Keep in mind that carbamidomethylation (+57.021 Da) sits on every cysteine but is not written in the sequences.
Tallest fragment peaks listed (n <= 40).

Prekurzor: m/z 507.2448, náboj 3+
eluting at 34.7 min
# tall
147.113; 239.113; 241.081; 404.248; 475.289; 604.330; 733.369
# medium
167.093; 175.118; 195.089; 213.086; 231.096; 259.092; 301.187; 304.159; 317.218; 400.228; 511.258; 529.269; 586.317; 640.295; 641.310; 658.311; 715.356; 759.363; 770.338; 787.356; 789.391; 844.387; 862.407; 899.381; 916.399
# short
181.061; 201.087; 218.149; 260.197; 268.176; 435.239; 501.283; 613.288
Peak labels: 147.113 (y1) | 201.087 (EA internal) | 231.096 (EE-CO internal) | 241.081 (EE-H2O internal) | 259.092 (EE internal) | 260.197 (y2) | 268.176 (b2-NH3) | 317.218 (y3) | 400.228 (b3) | 404.248 (y4) | 475.289 (y5) | 511.258 (b4-H2O) | 529.269 (b4) | 586.317 (y6-H2O) | 604.330 (y6) | 640.295 (b5-H2O) | 658.311 (b5) | 715.356 (y7-H2O) | 733.369 (y7) | 759.363 (a6) | 770.338 (b6-NH3) | 787.356 (b6) | 862.407 (y8) | 899.381 (b7-NH3) | 916.399 (b7)
Candidate peptides:
- KRDEEEEEASGLK (0.99)
PTMs: none; Calculated mass: 1518.7162 Da; Precursor mass error: -2.4 ppm; Share of listed intensity explained: 76%; Protein's organism: Homo sapiens; Residues whose order the peaks leave open: K1-D3

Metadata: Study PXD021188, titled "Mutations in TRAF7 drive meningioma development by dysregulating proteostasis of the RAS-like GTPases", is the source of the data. Sample origin: Homo sapiens. Sample details: material: primary meningeal cells; extract: tryptic digest, total proteome. Digestion was done with trypsin. Analysis was carried out on Q Exactive HF.